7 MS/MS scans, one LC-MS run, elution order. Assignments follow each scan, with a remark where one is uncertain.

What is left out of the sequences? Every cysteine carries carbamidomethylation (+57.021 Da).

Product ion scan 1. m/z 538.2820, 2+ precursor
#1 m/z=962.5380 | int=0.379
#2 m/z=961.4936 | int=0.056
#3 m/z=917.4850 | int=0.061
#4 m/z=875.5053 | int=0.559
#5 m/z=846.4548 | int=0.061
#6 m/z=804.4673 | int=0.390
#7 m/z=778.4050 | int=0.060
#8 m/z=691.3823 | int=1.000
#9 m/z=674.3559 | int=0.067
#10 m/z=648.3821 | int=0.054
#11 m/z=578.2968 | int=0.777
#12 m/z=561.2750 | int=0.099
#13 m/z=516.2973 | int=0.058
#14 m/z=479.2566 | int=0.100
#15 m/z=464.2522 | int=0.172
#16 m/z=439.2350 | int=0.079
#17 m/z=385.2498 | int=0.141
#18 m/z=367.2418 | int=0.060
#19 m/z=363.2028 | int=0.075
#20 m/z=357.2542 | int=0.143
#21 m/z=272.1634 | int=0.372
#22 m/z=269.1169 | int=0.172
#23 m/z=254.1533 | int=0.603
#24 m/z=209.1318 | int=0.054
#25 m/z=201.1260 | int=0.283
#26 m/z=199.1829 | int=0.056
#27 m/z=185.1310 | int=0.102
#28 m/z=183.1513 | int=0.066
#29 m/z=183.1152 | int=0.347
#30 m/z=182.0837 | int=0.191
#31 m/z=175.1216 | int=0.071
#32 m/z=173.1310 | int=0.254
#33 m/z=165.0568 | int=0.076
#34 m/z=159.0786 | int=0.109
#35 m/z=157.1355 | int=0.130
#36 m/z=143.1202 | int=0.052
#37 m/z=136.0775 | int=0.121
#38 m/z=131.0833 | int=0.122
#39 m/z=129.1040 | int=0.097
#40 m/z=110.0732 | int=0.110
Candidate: GTTSLHPISY
Conf.: fair, 70%
Fragment assignments:
m/z 110.0732: imm H
m/z 131.0833: a2
m/z 136.0775: imm Y
m/z 159.0786: b2
m/z 182.0837: y1
m/z 269.1169: y2
m/z 479.2566: y4
m/z 917.4850: y8

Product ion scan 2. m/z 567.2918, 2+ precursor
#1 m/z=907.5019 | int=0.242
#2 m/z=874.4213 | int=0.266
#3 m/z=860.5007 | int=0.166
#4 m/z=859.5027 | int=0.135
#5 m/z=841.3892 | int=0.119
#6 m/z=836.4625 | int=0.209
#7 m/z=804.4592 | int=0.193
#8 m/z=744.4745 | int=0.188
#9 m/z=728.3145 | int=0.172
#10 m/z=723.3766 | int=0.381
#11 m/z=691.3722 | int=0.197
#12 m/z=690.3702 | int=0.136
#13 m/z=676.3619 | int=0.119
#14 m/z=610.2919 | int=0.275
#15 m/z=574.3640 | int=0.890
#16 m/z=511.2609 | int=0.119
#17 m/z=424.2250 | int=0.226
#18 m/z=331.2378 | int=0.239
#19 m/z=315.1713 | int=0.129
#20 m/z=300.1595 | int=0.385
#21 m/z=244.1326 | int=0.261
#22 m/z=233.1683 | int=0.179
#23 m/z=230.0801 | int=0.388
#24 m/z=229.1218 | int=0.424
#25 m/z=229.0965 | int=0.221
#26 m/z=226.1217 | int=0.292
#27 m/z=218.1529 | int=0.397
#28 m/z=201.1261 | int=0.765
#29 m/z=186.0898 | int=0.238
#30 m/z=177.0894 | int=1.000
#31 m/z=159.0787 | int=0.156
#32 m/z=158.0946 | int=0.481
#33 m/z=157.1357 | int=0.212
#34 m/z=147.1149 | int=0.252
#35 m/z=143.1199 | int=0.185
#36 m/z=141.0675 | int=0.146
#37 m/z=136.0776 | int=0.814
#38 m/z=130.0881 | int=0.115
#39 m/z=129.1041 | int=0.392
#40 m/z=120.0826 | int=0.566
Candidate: NNMANSLLVTG
Conf.: tentative, 40%
Fragment assignments:
m/z 159.0787: y2-H2O
m/z 177.0894: y2
m/z 229.0965: b2
m/z 728.3145: b7-NH3
m/z 841.3892: b8-NH3

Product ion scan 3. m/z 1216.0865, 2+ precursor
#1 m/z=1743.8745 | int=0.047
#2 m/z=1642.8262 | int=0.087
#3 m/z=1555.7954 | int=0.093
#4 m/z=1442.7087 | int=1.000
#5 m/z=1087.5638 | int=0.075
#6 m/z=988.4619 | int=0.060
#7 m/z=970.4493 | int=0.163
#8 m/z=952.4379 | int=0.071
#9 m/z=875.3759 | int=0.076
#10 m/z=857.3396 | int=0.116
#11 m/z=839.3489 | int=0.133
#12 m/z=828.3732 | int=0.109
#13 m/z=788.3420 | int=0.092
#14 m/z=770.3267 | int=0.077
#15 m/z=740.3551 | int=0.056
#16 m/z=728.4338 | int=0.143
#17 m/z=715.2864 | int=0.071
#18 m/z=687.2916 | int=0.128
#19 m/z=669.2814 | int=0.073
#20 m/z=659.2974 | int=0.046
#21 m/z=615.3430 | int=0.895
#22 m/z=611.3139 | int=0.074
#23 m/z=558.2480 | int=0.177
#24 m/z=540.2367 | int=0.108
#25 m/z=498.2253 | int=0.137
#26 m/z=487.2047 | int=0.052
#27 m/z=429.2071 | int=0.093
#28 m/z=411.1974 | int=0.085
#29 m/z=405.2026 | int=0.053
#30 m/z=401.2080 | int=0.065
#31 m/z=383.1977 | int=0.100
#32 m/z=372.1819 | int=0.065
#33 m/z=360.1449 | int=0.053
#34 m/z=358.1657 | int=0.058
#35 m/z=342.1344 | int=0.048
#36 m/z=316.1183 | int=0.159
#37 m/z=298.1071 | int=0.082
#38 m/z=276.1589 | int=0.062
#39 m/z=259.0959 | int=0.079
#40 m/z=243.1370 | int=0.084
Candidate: EADLEETSLPEETEELPLEEK at M+1
Conf.: firm, 99%
Fragment assignments:
m/z 243.1370: int(LE)
m/z 259.0959: int(EE)
m/z 276.1589: y2
m/z 298.1071: b3-H2O
m/z 316.1183: b3
m/z 342.1344: int(EET-H2O)
m/z 358.1657: int(DLE)
m/z 360.1449: int(EET)
m/z 372.1819: int(LEE)
m/z 401.2080: a4
m/z 405.2026: y3
m/z 411.1974: b4-H2O
m/z 429.2071: b4
m/z 540.2367: b5-H2O
m/z 558.2480: b5
m/z 615.3430: y5
m/z 659.2974: a6
m/z 669.2814: b6-H2O
m/z 687.2916: b6
m/z 715.2864: int(PEETEE)
m/z 728.4338: y6
m/z 770.3267: b7-H2O
m/z 788.3420: b7
m/z 875.3759: b8
m/z 970.4493: b9-H2O
m/z 988.4619: b9
m/z 1087.5638: y9
m/z 1442.7087: y12
m/z 1555.7954: y13
m/z 1642.8262: y14
m/z 1743.8745: y15

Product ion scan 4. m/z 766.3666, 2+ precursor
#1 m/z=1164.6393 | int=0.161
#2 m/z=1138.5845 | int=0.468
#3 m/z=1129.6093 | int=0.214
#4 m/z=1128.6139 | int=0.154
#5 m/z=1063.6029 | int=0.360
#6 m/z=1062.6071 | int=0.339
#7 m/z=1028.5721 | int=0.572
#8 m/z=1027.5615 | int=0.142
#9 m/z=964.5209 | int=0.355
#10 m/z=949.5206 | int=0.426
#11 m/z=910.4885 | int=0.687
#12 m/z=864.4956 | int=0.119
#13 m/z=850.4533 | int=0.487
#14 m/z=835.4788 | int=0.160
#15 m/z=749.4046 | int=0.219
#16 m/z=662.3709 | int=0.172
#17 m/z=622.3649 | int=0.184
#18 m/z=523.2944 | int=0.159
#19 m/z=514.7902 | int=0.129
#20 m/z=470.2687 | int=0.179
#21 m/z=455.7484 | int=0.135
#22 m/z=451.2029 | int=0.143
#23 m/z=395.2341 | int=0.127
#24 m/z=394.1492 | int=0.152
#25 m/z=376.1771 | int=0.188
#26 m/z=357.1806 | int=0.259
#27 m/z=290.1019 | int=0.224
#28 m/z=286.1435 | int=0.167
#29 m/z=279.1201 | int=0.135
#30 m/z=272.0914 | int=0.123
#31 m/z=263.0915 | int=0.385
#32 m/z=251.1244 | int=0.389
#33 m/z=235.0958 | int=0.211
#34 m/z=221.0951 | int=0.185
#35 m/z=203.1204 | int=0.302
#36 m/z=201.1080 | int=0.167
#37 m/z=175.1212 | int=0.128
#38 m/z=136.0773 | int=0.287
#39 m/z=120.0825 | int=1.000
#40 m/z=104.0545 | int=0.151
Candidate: FMDPMPNLYFTR
Conf.: tentative, 60%
Fragment assignments:
m/z 104.0545: imm M
m/z 120.0825: imm F
m/z 136.0773: imm Y
m/z 175.1212: y1
m/z 251.1244: a2
m/z 279.1201: b2
m/z 394.1492: b3
m/z 455.7484: y7++
m/z 910.4885: y7
m/z 1138.5845: y9

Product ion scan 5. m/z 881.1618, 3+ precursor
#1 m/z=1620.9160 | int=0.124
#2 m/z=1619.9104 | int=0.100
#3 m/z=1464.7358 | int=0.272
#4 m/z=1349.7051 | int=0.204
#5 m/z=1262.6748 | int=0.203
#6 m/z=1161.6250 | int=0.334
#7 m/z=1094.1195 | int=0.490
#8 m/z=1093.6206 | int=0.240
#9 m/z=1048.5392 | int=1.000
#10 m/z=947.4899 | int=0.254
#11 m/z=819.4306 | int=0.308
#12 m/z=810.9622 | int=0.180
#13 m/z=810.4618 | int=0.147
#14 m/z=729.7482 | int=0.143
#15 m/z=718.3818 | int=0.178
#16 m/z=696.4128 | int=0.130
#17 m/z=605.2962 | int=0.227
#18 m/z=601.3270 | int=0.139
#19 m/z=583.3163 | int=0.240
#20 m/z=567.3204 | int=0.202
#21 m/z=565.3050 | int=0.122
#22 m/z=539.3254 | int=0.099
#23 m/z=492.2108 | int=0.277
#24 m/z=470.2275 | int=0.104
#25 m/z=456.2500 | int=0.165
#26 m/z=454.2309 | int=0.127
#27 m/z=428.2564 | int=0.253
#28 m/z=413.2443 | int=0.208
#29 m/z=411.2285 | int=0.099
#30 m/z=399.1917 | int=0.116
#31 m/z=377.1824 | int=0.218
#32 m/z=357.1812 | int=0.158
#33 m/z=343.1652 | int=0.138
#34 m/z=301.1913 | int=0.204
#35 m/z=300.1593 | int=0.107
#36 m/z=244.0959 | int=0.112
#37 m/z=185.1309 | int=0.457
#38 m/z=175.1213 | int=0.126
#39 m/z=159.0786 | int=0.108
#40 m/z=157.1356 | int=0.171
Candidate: VGN(+0.98)ALPLENIPVGTVIHNIEMKPGK
Conf.: tentative, 55%
Fragment assignments:
m/z 301.1913: y3
m/z 343.1652: b4
m/z 428.2564: a5
m/z 456.2500: b5
m/z 810.4618: y15++
m/z 810.9622: y15++ isotope
m/z 1093.6206: y20++
m/z 1094.1195: y20++ isotope
m/z 1619.9104: y15
m/z 1620.9160: y15 isotope

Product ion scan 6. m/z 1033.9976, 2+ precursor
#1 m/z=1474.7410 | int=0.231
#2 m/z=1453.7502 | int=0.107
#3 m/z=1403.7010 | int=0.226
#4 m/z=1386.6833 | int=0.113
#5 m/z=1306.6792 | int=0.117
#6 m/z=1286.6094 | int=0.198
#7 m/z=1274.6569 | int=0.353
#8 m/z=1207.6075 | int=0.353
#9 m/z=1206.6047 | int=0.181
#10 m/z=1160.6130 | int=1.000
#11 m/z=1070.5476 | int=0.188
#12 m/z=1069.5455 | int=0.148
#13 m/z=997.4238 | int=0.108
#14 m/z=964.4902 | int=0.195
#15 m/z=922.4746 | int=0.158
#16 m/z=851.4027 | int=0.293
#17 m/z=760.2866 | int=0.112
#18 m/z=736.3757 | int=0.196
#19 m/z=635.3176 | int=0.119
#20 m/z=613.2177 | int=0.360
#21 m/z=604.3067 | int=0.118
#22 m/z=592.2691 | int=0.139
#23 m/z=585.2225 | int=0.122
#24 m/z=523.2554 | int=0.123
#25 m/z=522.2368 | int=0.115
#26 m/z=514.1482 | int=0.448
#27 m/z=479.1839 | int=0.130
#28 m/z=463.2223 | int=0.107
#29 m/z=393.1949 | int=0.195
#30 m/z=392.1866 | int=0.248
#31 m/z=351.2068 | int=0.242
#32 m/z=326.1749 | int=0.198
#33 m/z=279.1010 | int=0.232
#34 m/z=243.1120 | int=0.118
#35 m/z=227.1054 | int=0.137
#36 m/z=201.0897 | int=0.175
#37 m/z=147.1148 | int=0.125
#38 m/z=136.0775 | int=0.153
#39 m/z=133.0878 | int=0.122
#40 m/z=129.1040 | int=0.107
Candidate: YDIAEAENPVIDTLEMSR at M+1
Conf.: good, 90%
Fragment assignments:
m/z 136.0775: imm Y
m/z 201.0897: int(AE)
m/z 279.1010: b2
m/z 392.1866: b3
m/z 393.1949: y3
m/z 463.2223: b4
m/z 522.2368: y4
m/z 592.2691: b5
m/z 736.3757: y6
m/z 851.4027: y7
m/z 964.4902: y8
m/z 1160.6130: y10
m/z 1274.6569: y11
m/z 1386.6833: y12-NH3
m/z 1403.7010: y12
m/z 1474.7410: y13

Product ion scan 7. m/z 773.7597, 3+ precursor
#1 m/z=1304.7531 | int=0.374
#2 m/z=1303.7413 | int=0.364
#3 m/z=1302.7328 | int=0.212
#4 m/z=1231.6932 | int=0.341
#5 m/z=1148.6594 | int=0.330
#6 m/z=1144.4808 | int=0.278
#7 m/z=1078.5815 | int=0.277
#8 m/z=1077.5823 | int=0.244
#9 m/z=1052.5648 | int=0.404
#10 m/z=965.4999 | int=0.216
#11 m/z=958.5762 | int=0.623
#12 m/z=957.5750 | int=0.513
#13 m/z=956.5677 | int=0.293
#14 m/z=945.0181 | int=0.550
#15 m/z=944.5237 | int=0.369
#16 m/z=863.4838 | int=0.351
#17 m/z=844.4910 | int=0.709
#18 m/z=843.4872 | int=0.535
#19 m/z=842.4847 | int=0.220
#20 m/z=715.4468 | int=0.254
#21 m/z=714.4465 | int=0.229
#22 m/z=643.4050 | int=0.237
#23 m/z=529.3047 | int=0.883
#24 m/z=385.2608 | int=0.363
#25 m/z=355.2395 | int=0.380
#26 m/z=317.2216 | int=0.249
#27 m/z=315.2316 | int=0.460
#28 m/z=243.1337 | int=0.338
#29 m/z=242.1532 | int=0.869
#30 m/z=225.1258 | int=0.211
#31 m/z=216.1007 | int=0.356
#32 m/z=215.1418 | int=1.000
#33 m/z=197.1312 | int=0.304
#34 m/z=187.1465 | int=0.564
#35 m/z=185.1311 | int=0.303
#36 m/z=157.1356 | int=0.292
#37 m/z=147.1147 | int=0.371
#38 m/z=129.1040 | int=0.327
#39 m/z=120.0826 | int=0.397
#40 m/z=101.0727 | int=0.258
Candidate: LTSQYEQLIQEVLKDPDVAK at M+2
Conf.: tentative, 50%
Alternatives: LTSQYEQ(+0.98)LIQEVLKDPDVAK at M+1 - speculative, 15%; LTSQYEQLIQ(+0.98)EVLKDPDVAK at M+1 - speculative, 15%
The 1 Da shift has two readings: isotope or deamidation.
Fragment assignments (best match):
m/z 101.0727: imm Q
m/z 129.1040: y1-H2O
m/z 147.1147: y1
m/z 187.1465: a2
m/z 197.1312: b2-H2O
m/z 215.1418: b2
m/z 317.2216: y3
m/z 355.2395: int(QLI)
m/z 529.3047: y5
m/z 944.5237: y16++
m/z 945.0181: y16++ isotope

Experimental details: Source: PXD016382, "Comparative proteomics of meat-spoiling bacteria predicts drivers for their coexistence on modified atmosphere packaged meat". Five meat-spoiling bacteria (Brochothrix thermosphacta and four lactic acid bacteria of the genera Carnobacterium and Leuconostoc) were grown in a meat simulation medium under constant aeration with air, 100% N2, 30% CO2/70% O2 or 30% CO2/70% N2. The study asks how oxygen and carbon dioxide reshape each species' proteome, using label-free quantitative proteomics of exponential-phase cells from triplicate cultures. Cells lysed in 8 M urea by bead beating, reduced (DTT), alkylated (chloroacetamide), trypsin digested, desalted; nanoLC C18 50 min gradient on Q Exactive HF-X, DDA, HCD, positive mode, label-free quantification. Recorded for this sample: material: bacterial cells; medium: meat simulation medium; time: exponential growth phase. Digestion enzyme: trypsin. Setup: Q Exactive HF-X, HCD.